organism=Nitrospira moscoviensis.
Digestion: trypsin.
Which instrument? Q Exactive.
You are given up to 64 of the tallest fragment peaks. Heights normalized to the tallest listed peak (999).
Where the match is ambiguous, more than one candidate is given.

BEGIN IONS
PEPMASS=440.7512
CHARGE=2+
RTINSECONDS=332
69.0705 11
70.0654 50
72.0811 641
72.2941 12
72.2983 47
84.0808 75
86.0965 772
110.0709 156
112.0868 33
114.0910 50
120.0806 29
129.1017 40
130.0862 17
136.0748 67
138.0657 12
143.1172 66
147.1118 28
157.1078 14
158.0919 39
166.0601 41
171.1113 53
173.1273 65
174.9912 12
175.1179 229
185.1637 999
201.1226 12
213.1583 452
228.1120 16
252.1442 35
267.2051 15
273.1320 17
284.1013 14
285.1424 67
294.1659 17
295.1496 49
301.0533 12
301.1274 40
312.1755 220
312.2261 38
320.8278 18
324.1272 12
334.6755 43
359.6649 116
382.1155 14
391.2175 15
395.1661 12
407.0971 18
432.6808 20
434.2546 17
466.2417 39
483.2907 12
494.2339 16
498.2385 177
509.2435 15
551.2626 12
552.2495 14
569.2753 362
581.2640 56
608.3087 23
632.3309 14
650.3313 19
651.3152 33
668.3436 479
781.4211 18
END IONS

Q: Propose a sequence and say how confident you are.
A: VIVAGEHR [very high, 99%]

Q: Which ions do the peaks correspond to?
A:
- 72.0811: immonium V
- 86.0965: immonium L/I
- 110.0709: immonium H
- 112.0868: immonium R-17
- 143.1172: internal VA-28
- 157.1078: y(1)-18
- 158.0919: y(1)-17
- 171.1113: internal VA
- 175.1179: y(1)
- 185.1637: a(2)
- 213.1583: b(2)
- 285.1424: y(5)^2
- 294.1659: y(2)-18
- 295.1496: y(2)-17
- 312.1755: y(2)
- 312.2261: b(3)
- 324.1272: internal GEH
- 334.6755: y(6)^2
- 391.2175: y(7)^2
- 395.1661: internal AGEH
- 498.2385: y(4)
- 551.2626: y(5)-18
- 552.2495: y(5)-17
- 569.2753: y(5)
- 650.3313: y(6)-18
- 651.3152: y(6)-17
- 668.3436: y(6)
- 781.4211: y(7)

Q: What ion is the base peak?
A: m/z 185.1637 represents a(2), namely the first 2 residues (VI), charge 1+, minus CO.